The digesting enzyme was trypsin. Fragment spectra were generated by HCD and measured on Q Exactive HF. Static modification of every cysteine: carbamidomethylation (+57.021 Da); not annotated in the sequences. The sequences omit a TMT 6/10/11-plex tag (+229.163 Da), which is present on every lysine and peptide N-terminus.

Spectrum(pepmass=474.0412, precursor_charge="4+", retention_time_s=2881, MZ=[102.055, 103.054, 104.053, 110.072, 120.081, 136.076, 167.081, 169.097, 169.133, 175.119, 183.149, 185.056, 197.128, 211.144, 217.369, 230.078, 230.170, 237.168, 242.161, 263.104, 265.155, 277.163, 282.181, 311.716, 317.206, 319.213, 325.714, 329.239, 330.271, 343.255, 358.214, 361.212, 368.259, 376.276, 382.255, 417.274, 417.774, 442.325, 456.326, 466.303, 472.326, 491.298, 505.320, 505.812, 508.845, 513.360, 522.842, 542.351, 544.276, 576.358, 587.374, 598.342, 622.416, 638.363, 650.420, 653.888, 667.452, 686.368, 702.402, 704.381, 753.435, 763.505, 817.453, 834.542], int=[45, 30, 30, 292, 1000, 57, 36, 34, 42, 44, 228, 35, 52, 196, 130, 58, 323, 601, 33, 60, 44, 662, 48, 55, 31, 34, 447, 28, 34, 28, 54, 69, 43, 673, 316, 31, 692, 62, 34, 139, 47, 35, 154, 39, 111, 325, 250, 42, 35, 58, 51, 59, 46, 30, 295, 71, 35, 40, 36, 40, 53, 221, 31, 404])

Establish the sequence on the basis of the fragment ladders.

Precursor: m/z 474.0412; charge: 4+; neutral mass: 1892.136 Da.

Take water plus a proton (19.018) as the start and read the y series from the C-terminus:
y1 376.276: +357.258 = K(+229.16)
y3 587.374: +211.098 = maybe N + P; order not shown
y4 702.402: +115.028 = D
The gap from the last y ion to the whole peptide (MH+) is 1190.74, which corresponds to a gap that this step does not resolve

b series (read from the N-terminus; start 1.007, a proton):
b1 329.239: +328.232 = V with the terminal +229.16
b2 442.325: +113.086 = L/I
b3 513.360: +71.035 = A
b4 650.420: +137.060 = H
b5 763.505: +113.085 = L/I
b6 834.542: +71.037 = A

Between the cleavages of b 834.542 and y 702.402, by the precursor mass: 357.21 = a gap that this step does not resolve

Partial sequence: VLAHLA<gap 357.21>D<gap 211.098>K. Mass does not tell L from I, so L stands for either.

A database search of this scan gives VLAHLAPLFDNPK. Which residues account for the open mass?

The gap of 357.21 is PLF, calculated 357.205.
The gap of 211.098 is NP, calculated 211.096.
Whole peptide: calculated 1892.129 Da, measured 1892.136.

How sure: 99%
Assigned peaks:
  110.072 H immonium
  120.081 F immonium
  169.097 internal AP
  183.149 internal PL-CO
  211.144 internal PL
  230.078 internal DN
  230.170 intact tag
  237.168 y2++
  263.104 internal FD
  282.181 internal LAP
  325.714 b4++
  329.239 b1
  358.214 internal PLF
  376.276 y1
  382.255 b5++
  417.774 b6++
  442.325 b2
  466.303 b7++
  513.360 b3
  522.842 b8++
  587.374 y3
  650.420 b4
  653.888 b10++
  702.402 y4
  763.505 b5
  834.542 b6